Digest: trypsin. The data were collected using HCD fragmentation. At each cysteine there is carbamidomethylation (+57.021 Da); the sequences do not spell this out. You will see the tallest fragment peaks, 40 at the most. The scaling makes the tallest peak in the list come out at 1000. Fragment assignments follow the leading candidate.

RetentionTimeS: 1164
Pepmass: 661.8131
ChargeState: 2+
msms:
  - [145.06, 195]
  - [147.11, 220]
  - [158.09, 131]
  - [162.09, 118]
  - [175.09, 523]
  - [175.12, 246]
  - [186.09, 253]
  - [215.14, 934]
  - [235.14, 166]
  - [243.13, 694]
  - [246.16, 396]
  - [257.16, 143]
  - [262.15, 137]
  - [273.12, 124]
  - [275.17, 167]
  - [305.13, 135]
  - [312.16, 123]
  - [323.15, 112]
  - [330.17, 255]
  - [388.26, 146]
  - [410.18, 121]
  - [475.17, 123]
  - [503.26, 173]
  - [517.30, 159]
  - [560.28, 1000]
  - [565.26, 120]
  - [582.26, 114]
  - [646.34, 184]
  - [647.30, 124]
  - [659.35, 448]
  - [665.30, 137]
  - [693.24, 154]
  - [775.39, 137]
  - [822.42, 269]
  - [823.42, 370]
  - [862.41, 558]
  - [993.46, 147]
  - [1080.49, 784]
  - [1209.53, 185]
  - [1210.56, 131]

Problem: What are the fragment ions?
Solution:
- 147.11: y1 +K
- 275.17: y2 +Q
- 388.26: y3 +I
- 517.30: y4 +E
- 646.34: y5 +E
- 775.39: y6 +E
- 862.41: y7 +S
- 993.46: y8 +M
- 1080.49: y9 +S
- 1209.53: y10 +E
- 243.13: b2 +IE
- 330.17: b3 +S
- 257.16: y2-H2O
- 312.16: b3-H2O
- 215.14: a2
- 475.17: internal-SEEE

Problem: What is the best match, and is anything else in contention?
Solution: IESMSEEEIQK (99%)

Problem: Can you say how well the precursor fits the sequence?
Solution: m/z (calc) = 661.8109; error = +3.4 ppm.

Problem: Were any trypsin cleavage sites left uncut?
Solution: Zero missed sites.